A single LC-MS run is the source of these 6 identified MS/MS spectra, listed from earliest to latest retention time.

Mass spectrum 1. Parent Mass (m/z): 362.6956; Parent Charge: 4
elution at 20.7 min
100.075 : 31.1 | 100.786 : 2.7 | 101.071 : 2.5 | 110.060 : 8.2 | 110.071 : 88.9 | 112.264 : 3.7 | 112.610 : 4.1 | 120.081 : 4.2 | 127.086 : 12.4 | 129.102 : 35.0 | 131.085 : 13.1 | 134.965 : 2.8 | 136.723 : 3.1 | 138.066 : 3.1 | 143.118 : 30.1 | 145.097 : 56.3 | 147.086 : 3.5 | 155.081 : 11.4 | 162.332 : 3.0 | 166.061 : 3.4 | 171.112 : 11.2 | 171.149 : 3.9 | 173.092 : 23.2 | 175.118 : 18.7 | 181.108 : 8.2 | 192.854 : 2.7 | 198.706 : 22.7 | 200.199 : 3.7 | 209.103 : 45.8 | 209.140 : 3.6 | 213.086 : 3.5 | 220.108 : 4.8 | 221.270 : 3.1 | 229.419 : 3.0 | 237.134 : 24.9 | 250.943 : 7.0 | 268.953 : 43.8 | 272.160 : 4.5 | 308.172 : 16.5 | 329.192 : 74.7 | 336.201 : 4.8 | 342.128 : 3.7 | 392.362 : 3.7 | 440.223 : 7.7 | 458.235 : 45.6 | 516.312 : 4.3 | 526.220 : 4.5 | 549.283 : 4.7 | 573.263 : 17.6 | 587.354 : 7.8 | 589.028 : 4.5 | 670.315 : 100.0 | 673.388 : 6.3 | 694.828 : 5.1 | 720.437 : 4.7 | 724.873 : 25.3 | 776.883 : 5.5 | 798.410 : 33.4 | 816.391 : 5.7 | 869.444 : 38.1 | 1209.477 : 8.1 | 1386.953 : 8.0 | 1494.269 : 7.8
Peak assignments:
| m/z | ion |
|---|---|
| 175.12 | y1 |
| 329.19 | y3 |
| 458.24 | y4 |
| 573.26 | y5 |
| 670.32 | y6 |
| 798.41 | y7 |
| 869.44 | y8 |
| 173.09 | b2 |
| 440.22 | y4-H2O |
| 155.08 | b2-H2O |
| 145.10 | a2 |
| 143.12 | AV-CO internal |
| 171.11 | AV internal |
| 181.11 | HA-CO internal |
| 209.10 | HA internal |
| 209.14 | VH-CO internal |
| 213.09 | PD internal |
| 237.13 | VH internal |
| 272.16 | TAV internal |
| 308.17 | VHA internal |
| 336.20 | VVH internal |
| 342.13 | PDE internal |
| 110.07 | imm(H) |
Call: ATAVVHAKPDEPGR
Certainty: near certain, 99%
Modified residues: none
Elemental formula: C62H102N20O20
Calculated monoisotopic mass: 1446.7579 Da
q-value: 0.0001
Protein: Dynactin subunit 4 (G4VLH7)
Residues: 85-98
Protein's organism: Schistosoma mansoni
Order not fixed by the main ion series: A1-T2, A3-H6, P12-G13

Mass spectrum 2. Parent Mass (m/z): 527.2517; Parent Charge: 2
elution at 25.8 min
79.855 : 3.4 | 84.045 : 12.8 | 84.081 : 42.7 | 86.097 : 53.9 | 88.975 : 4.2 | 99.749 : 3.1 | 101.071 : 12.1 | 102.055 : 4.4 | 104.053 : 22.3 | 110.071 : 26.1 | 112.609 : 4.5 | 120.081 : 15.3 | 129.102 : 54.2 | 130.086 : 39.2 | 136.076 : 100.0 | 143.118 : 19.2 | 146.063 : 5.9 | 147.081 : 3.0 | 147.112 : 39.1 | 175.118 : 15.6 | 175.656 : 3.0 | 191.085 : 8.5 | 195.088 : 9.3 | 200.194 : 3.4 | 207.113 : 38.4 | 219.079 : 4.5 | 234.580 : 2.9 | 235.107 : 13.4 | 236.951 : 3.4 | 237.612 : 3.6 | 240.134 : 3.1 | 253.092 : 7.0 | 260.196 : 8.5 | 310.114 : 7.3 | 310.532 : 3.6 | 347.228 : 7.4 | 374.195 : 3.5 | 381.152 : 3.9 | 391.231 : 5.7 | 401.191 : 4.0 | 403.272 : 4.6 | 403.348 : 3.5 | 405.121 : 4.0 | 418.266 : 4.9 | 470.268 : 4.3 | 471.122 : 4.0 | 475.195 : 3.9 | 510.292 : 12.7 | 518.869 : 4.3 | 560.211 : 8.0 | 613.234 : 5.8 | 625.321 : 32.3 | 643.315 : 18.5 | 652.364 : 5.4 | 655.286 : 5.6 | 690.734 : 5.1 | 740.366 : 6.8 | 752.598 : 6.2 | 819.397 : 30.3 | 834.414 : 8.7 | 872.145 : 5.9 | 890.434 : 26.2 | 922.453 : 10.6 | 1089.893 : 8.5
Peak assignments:
| m/z | ion |
|---|---|
| 147.11 | y1 |
| 260.20 | y2 |
| 347.23 | y3 |
| 510.29 | y4 |
| 625.32 | y5 |
| 819.40 | y7 |
| 890.43 | y8 |
| 235.11 | b2 |
| 129.10 | y1-H2O |
| 130.09 | y1-NH3 |
| 207.11 | a2 |
| 195.09 | GH internal |
| 253.09 | HD internal |
| 310.11 | GHD internal |
| 381.15 | AGHD internal |
| 84.08 | imm(K-NH3) |
| 86.10 | imm(L/I) |
| 110.07 | imm(H) |
| 136.08 | imm(Y) |
Call: YAGHDYSLK
Certainty: near certain, 99%
Modified residues: none
Elemental formula: C48H68N12O15
Calculated monoisotopic mass: 1052.4927 Da
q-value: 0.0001
Order not fixed by the main ion series: G3-H4

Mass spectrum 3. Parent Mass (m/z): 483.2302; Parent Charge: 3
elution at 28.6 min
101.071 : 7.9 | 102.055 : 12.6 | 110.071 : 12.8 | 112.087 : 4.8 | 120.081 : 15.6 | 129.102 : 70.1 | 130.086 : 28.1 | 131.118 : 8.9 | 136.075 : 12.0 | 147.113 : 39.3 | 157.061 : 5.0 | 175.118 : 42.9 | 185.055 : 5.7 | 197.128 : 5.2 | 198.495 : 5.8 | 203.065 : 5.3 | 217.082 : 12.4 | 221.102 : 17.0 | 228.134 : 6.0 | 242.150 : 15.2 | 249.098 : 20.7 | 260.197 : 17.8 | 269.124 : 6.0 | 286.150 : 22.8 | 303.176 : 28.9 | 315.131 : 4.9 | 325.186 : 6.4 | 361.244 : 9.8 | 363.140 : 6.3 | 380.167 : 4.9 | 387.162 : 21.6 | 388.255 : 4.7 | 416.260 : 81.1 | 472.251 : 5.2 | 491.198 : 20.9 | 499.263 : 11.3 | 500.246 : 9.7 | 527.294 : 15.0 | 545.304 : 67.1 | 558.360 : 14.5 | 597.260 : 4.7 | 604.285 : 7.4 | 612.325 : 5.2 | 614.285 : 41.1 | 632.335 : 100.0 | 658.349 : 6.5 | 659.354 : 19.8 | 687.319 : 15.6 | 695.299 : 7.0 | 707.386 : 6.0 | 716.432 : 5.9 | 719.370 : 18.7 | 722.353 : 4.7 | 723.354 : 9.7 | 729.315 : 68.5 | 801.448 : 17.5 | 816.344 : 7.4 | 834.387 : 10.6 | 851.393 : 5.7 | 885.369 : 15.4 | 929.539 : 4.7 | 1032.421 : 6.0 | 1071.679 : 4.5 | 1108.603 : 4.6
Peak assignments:
| m/z | ion |
|---|---|
| 175.12 | y1 |
| 303.18 | y2 |
| 416.26 | y3 |
| 545.30 | y4 |
| 632.34 | y5 |
| 719.37 | y6 |
| 834.39 | y7 |
| 387.16 | b3 |
| 500.25 | b4 |
| 614.29 | b5 |
| 729.32 | b6 |
| 816.34 | b7 |
| 1032.42 | b9 |
| 286.15 | y2-NH3 |
| 527.29 | y4-H2O |
| 597.26 | b5-NH3 |
| 885.37 | b8-H2O |
| 203.07 | a2 |
| 472.25 | a4 |
| 217.08 | SE internal |
| 228.13 | LN internal |
| 242.15 | LQ internal |
| 499.26 | DRLN internal |
| 101.07 | imm(Q) |
| 102.06 | imm(E) |
| 112.09 | imm(R-NH3) |
Call: DDRLNDSSELQR
Certainty: near certain, 99%
Modified residues: none
Elemental formula: C56H94N20O25
Calculated monoisotopic mass: 1446.6699 Da
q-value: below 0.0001
Protein: Spectrin beta chain (A0A3Q0KNV9)
Residues: 1060-1071
Protein's organism: Schistosoma mansoni
Order not fixed by the main ion series: D1-R3
Probable second peptide in the scan: KFDEKDQAVQLK [z=3] - y1 147.11, y2 260.20, y3 388.26, y5 558.36, y7 801.45, y8 929.54

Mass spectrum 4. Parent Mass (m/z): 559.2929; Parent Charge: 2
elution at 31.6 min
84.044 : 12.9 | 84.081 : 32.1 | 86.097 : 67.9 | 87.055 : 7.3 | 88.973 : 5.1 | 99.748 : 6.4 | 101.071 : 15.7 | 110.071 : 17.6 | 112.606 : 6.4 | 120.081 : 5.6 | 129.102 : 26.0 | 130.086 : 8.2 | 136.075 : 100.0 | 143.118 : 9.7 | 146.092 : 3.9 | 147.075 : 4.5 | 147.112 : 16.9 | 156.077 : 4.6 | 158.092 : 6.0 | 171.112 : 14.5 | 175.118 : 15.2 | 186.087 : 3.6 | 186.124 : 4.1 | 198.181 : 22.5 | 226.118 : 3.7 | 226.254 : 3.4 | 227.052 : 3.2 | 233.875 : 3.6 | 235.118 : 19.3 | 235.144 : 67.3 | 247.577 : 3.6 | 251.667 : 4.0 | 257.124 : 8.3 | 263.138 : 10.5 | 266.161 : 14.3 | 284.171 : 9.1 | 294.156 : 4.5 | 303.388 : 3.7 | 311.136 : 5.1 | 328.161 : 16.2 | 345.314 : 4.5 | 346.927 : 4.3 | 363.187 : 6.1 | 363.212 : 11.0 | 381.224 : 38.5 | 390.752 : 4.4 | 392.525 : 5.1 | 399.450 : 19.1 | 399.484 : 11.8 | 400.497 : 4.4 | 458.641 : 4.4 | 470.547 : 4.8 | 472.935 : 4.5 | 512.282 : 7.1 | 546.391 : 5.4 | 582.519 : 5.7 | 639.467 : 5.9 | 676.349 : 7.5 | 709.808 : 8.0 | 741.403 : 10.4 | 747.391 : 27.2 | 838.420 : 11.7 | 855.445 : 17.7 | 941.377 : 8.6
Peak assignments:
| m/z | ion |
|---|---|
| 147.11 | y1 |
| 284.17 | y2 |
| 381.22 | y3 |
| 741.40 | y6 |
| 855.45 | y7 |
| 263.14 | b2 |
| 129.10 | y1-H2O |
| 130.09 | y1-NH3 |
| 266.16 | y2-H2O |
| 363.21 | y3-H2O |
| 838.42 | y7-NH3 |
| 235.14 | a2 |
| 328.16 | VNN internal |
| 84.08 | imm(K-NH3) |
| 87.06 | imm(N) |
| 110.07 | imm(H) |
| 120.08 | imm(F) |
| 136.08 | imm(Y) |
Call: YVNNVFPHK
Certainty: near certain, 99%
Modified residues: none
Elemental formula: C53H76N14O13
Calculated monoisotopic mass: 1116.5716 Da
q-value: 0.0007
Protein: Inorganic pyrophosphatase (A0A3Q0KVG2)
Residues: 97-105
Protein's organism: Schistosoma mansoni
Order not fixed by the main ion series: Y1-V2, N4-F6

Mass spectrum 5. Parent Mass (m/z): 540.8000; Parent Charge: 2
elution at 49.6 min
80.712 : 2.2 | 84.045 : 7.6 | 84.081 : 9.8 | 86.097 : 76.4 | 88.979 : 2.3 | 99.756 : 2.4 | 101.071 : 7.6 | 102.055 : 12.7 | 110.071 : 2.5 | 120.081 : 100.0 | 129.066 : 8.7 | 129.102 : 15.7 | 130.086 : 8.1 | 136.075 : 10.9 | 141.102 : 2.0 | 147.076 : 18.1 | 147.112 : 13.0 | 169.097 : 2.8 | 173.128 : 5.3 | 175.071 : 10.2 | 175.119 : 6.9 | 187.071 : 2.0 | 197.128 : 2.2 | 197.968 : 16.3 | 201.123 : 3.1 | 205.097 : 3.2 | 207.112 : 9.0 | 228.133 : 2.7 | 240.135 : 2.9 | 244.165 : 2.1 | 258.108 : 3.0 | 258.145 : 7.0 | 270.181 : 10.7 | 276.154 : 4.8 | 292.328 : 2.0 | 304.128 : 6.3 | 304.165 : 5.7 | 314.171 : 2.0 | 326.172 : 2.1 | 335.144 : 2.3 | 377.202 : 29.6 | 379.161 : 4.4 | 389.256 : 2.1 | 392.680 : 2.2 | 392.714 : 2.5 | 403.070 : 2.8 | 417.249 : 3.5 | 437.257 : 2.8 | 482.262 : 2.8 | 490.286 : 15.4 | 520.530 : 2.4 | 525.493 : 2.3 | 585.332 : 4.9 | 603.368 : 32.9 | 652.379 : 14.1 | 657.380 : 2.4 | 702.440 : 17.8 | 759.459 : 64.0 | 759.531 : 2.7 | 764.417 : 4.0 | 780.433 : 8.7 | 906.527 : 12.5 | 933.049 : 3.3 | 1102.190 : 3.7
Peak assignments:
| m/z | ion |
|---|---|
| 147.11 | y1 |
| 276.15 | y2 |
| 377.20 | y3 |
| 490.29 | y4 |
| 603.37 | y5 |
| 702.44 | y6 |
| 759.46 | y7 |
| 906.53 | y8 |
| 175.07 | b2 |
| 379.16 | b4 |
| 129.10 | y1-H2O |
| 130.09 | y1-NH3 |
| 258.15 | y2-H2O |
| 304.13 | b3-H2O |
| 147.08 | a2 |
| 205.10 | FG internal |
| 270.18 | GVL internal |
| 304.17 | FGV internal |
| 417.25 | FGVL internal |
| 84.05 | imm(E-H2O) |
| 84.08 | imm(K-NH3) |
| 86.10 | imm(L/I) |
| 102.06 | imm(E) |
| 120.08 | imm(F) |
Call: SSFGVLITEK
Certainty: near certain, 99%
Modified residues: none
Elemental formula: C49H81N11O16
Calculated monoisotopic mass: 1079.5863 Da
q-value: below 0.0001
Order not fixed by the main ion series: none

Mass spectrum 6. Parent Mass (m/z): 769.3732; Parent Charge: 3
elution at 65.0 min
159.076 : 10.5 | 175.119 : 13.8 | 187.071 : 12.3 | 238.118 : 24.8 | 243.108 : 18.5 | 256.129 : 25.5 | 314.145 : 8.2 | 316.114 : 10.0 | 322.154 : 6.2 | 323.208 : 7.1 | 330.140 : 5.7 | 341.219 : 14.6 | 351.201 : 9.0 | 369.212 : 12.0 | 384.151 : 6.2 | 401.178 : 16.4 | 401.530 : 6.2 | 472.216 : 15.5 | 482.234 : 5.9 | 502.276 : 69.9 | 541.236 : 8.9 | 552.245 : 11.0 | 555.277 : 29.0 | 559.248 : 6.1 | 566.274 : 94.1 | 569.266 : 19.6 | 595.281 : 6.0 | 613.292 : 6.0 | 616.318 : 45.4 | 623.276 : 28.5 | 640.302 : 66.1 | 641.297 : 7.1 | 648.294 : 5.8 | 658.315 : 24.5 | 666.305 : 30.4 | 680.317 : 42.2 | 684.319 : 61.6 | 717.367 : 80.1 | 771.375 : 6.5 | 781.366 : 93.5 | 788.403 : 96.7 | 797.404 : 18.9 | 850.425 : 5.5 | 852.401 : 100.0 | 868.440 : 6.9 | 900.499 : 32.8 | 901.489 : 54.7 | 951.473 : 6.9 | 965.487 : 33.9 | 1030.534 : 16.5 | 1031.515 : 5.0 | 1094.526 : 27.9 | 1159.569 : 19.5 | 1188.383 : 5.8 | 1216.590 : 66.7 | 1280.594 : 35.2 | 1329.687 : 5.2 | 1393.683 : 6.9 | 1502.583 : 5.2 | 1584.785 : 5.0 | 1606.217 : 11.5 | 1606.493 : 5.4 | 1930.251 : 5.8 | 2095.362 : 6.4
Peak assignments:
| m/z | ion |
|---|---|
| 175.12 | y1 |
| 322.15 | y2 |
| 566.27 | y4 |
| 680.32 | y5 |
| 781.37 | y6 |
| 852.40 | y7 |
| 965.49 | y8 |
| 1094.53 | y9 |
| 1280.59 | y11 |
| 1393.68 | y12 |
| 159.08 | b2 |
| 401.18 | b4 |
| 472.22 | b5 |
| 559.25 | b6 |
| 658.32 | b7 |
| 502.28 | y4-CH4SO |
| 616.32 | y5-CH4SO |
| 717.37 | y6-CH4SO |
| 788.40 | y7-CH4SO |
| 901.49 | y8-CH4SO |
| 1030.53 | y9-CH4SO |
| 1159.57 | y10-CH4SO |
| 1216.59 | y11-CH4SO |
| 1329.69 | y12-CH4SO |
| 384.15 | b4-NH3 |
| 541.24 | b6-H2O |
| 640.30 | b7-H2O |
| 238.12 | PGT-H2O internal |
| 256.13 | PGT internal |
| 314.15 | NQA internal |
| 316.11 | GEE internal |
| 330.14 | SNQ internal |
| 369.21 | PGTI internal |
| 555.28 | PGTIGE internal |
Call: ASNQASVPGTIGEELATNPFM(+15.99)R
Certainty: near certain, 99%
Modified residues: oxidation on M21
Elemental formula: C97H156N28O35S
Calculated monoisotopic mass: 2305.1009 Da
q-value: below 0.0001
Protein: hydroxyacylglutathione hydrolase (G4VRK1)
Residues: 211-232
Protein's organism: Schistosoma mansoni
Order not fixed by the main ion series: A1-S2, N3-Q4, P8-T10, G12-E13, P19-F20

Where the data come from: The sample is from Schistosoma mansoni. Reanalysis of shotgun proteomics data from dissected esophageal fragments of adult Schistosoma mansoni worms, aimed at characterising esophageal gland proteins (such as MEG proteins) as potential vaccine antigens. The original design compared esophageal fragments with the posterior male body as a reference proteome. Cleaved with trypsin. For these measurements the instrument was Q Exactive HF.